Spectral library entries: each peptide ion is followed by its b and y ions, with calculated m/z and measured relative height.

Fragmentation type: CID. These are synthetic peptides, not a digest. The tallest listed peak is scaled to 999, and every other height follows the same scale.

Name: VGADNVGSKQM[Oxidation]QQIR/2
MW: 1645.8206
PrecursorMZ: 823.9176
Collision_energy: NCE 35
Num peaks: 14
416.26 133 y3
457.20 67 b5
544.32 133 y4
556.27 133 b6
652.84 999 y11 2+
691.36 200 y5
710.35 133 y12 2+
745.87 200 y13 2+
774.38 133 y14 2+
947.51 200 y7
956.48 133 b10
1034.54 133 y8
1091.56 799 y9
1190.63 133 y10

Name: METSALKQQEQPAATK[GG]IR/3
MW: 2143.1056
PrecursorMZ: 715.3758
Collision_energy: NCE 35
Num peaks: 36
261.09 90 b2
288.20 50 y2
362.14 40 b3
435.76 579 y7 2+
499.79 40 y8 2+
509.26 30 b9 2+
520.21 40 b5
530.34 70 y3
564.31 20 y9 2+
573.78 100 b10 2+
628.34 150 y10 2+
631.39 160 y4
633.29 100 b6
637.81 310 b11 2+
686.33 30 b12 2+
692.37 20 y11 2+
702.43 190 y5
756.42 150 y12 2+
757.37 70 b14 2+
761.39 20 b7
773.46 130 y6
807.89 30 b15 2+
812.96 230 y13 2+
848.48 90 y14 2+
870.52 999 y7
889.44 30 b8
891.99 180 y15 2+
928.96 60 b16 2+
942.52 450 y16 2+
985.50 40 b17 2+
998.57 80 y8
1007.04 120 y17 2+
1017.50 50 b9
1127.62 10 y9
1146.55 120 b10
1274.60 160 b11

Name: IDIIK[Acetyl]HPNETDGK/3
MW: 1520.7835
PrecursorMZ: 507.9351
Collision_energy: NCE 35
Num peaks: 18
204.13 100 y2
229.12 160 b2
342.20 80 b3
380.68 70 y7 2+
449.21 150 y8 2+
455.29 40 b4
534.26 480 y9 2+
551.80 20 b9 2+
590.80 529 y10 2+
602.32 20 b10 2+
625.39 30 b5
647.34 999 y11 2+
659.84 340 b11 2+
688.35 10 b12 2+
704.86 829 y12 2+
760.35 30 y7
762.45 30 b6
897.41 30 y8

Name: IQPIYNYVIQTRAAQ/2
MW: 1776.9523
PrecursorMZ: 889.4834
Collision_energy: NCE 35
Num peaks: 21
445.25 40 y4
546.30 70 y5
615.35 20 b5
674.36 110 y6
729.39 10 b6
768.91 999 y13 2+
780.93 50 b13 2+
787.44 110 y7
816.45 190 b14 2+
832.94 20 y14 2+
991.52 60 b8
1049.57 40 y9
1104.61 40 b9
1163.62 60 y10
1232.67 30 b10
1326.68 70 y11
1333.72 20 b11
1489.82 20 b12
1536.82 180 y13
1560.85 10 b13
1631.89 10 b14

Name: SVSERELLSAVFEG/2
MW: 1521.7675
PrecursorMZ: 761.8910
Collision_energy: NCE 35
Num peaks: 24
352.15 340 y3
451.22 100 y4
501.27 10 b9 2+
522.26 80 y5
536.79 90 b10 2+
559.28 20 b5
586.32 220 b11 2+
609.29 300 y6
625.32 20 y11 2+
659.85 380 b12 2+
668.84 70 y12 2+
688.33 60 b6
718.38 40 y13 2+
722.37 140 y7
724.38 450 b13 2+
801.41 210 b7
835.46 30 y8
914.49 739 b8
964.50 20 y9
1001.53 250 b9
1072.56 400 b10
1171.63 999 b11
1318.70 170 b12
1336.67 10 y12

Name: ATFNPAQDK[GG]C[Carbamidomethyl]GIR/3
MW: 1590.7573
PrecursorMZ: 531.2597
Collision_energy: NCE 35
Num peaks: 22
173.09 70 b2
175.12 30 y1
253.13 10 y4 2+
345.22 70 y3
374.20 80 y5 2+
431.71 90 y6 2+
434.20 90 b4
495.74 90 y7 2+
505.26 160 y4
544.26 30 b9 2+
579.79 659 y9 2+
602.29 20 b6
624.28 20 b10 2+
636.81 310 y10 2+
709.33 30 b12 2+
710.34 999 y11 2+
730.35 40 b7
747.39 30 y5
760.87 80 y12 2+
845.38 20 b8
862.42 30 y6
990.48 20 y7

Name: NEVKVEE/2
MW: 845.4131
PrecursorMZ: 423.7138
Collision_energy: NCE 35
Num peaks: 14
148.06 110 y1
244.09 420 b2
277.10 20 y2
302.17 20 y5 2+
343.16 120 b3
350.19 30 b6 2+
366.69 20 y6 2+
376.17 40 y3
471.26 10 b4
504.27 250 y4
570.32 40 b5
603.33 999 y5
699.37 160 b6
732.38 30 y6

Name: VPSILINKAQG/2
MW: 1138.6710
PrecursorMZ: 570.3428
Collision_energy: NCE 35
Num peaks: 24
197.13 60 b2
204.10 50 y2
275.14 30 y3
284.16 70 b3
372.22 50 y7 2+
397.24 160 b4
403.23 80 y4
428.77 20 y8 2+
433.28 120 b8 2+
468.80 40 b9 2+
472.28 40 y9 2+
510.33 340 b5
517.27 440 y5
520.81 999 y10 2+
532.83 390 b10 2+
623.41 260 b6
630.36 719 y6
737.46 120 b7
743.44 799 y7
856.53 150 y8
865.55 120 b8
936.59 270 b9
943.56 350 y9
1040.61 40 y10

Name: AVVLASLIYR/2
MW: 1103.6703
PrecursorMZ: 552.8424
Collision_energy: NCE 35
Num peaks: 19
171.11 130 b2
175.12 60 y1
270.18 440 b3
338.18 849 y2
383.27 360 b4
418.26 50 y7 2+
451.27 679 y3
454.30 569 b5
467.79 619 y8 2+
517.32 20 y9 2+
541.33 220 b6
564.35 310 y4
651.38 949 y5
654.42 270 b7
722.42 999 y6
767.50 519 b8
835.50 649 y7
930.57 130 b9
934.57 480 y8

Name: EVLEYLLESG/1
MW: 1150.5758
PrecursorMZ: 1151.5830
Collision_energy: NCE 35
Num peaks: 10
471.24 10 b4
518.28 30 y5
634.31 30 b5
681.35 60 y6
747.39 240 b6
810.39 30 y7
860.48 480 b7
923.47 10 y8
989.52 849 b8
1076.55 999 b9

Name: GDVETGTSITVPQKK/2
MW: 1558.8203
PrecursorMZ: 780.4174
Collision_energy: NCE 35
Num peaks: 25
275.21 40 y2
401.17 20 b4
403.27 10 y3
500.32 999 y4
501.30 320 y9 2+
502.21 60 b5
559.24 30 b6
580.34 160 y11 2+
599.39 110 y5
644.86 120 y12 2+
660.28 40 b7
694.39 629 y13 2+
700.44 230 y6
707.36 30 b14 2+
747.32 40 b8
813.52 90 y7
860.40 40 b9
900.55 140 y8
961.45 50 b10
1001.60 80 y9
1058.62 230 y10
1060.52 130 b11
1159.67 160 y11
1288.71 30 y12
1413.72 10 b14

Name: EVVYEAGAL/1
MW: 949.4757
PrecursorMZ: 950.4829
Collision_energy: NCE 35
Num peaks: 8
460.24 30 y5
491.25 20 b4
620.29 70 b5
623.30 80 y6
691.33 140 b6
722.37 30 y7
748.35 160 b7
819.39 999 b8

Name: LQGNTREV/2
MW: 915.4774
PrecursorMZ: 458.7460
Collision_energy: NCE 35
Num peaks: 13
242.15 340 b2
247.13 10 y2
299.17 30 b3
400.21 130 b7 2+
402.20 140 y7 2+
403.23 70 y3
413.21 30 b4
504.28 50 y4
618.32 40 y5
670.36 40 b6
675.34 999 y6
799.41 10 b7
803.40 30 y7